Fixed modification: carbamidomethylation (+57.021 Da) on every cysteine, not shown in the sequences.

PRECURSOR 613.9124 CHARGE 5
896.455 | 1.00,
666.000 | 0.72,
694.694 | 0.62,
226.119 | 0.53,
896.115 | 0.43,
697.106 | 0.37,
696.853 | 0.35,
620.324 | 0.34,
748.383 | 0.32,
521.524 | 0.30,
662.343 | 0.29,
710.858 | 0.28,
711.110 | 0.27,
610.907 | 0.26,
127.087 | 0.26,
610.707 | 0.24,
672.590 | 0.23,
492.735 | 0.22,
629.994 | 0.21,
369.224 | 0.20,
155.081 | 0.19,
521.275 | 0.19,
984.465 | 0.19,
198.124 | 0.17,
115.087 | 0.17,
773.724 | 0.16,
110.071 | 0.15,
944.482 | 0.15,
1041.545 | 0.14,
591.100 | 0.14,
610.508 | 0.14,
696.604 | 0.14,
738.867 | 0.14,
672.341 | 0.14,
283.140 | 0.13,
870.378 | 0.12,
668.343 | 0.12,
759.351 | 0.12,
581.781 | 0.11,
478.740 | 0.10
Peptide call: PQGPPQQGGHPPPPQGRPQGPPQQGGHPRP
Confidence in the match: 90%
Modified residues: none
Chemical formula: C133H201N47O38
Precursor error: +0.5 ppm
Source protein: Salivary acidic proline-rich phosphoprotein 1/2 (PRH1, P02810)
Protein positions: 91-120
Species: Homo sapiens
Observed mass: 3064.526 Da
Order not fixed by the main ion series: P1-Q2, P5-H10, P13-G20, P21-Q23, G25-H27, P28-P30
Assigned peaks:
896.455,y26+++ M+1
666.000,b20+++
694.694,y20+++
226.119,b2
896.115,y26+++
620.324,y6
748.383,y7
662.343,y19+++
610.907,parent-NH3^5 M+2
127.087,internal-GP-CO
610.707,parent-NH3^5 M+1
492.735,b10++
629.994,y18+++
369.224,y3
155.081,internal-GP
984.465,b10
198.124,a2
110.071,Imm-H
944.482,y18++
1041.545,y20++
610.508,parent-NH3^5
283.140,b3
478.740,y9-NH3++

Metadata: Material from Homo sapiens was analysed. Method used for fragmentation: HCD.